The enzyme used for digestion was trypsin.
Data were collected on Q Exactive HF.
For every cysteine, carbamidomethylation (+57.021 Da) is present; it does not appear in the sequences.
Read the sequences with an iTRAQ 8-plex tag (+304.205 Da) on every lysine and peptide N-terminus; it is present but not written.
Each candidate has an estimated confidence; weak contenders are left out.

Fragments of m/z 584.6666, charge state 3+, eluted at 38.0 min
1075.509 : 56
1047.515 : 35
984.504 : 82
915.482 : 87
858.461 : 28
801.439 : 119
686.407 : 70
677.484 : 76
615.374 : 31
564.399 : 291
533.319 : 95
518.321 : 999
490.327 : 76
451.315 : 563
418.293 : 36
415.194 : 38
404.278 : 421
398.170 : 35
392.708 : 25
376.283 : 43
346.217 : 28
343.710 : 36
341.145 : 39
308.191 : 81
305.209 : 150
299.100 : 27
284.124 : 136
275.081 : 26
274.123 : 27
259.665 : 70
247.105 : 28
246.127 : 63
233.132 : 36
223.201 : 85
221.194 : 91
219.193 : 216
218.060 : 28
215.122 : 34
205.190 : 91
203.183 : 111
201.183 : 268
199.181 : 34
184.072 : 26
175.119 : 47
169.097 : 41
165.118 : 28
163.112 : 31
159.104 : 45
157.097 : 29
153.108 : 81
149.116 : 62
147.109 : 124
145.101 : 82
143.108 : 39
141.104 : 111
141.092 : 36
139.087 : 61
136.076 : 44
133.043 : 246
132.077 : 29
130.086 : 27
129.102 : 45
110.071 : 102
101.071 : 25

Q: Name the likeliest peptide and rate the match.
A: VNPADGGCLLK, probability 99%

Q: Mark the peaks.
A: 133.043 immonium C(cam); 169.097 int. PA; 218.060 int. GC; 246.127 int. CL-CO; 274.123 int. CL; 275.081 int. GGC; 284.124 int. PAD; 305.209 whole tag; 341.145 int. PADG; 376.283 a1; 404.278 b1; 451.315 y1; 490.327 a2; 518.321 b2; 564.399 y2; 615.374 b3; 677.484 y3; 686.407 b4; 801.439 b5; 858.461 b6; 915.482 b7; 1047.515 a8; 1075.509 b8

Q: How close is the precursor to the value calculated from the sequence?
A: Using the theoretical m/z of 584.6693, one obtains an error of -4.6 ppm.